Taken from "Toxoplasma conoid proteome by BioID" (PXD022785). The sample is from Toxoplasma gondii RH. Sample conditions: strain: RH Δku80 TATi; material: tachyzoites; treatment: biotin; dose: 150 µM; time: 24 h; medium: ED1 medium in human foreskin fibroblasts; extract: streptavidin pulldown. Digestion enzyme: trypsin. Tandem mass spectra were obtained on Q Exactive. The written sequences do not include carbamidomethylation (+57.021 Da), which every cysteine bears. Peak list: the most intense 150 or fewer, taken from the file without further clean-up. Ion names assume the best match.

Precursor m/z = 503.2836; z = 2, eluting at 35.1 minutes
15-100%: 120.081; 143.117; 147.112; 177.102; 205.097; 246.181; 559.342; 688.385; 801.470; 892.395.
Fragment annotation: 147.112 is y1 +K | 246.181 is y2 +V | 559.342 is y5 +VVD | 688.385 is y6 +E | 801.470 is y7 +L | 205.097 is b2 +GF | 177.102 is a2 | 120.081 is imm(F)
Putative peptide: GFLEVVDVK
Certainty: confident, 99%
Other contenders: -
Modified residues: none
Monoisotopic mass: 1004.5542 Da
Mass error: -1.6 ppm
Observed mass: 1004.553 Da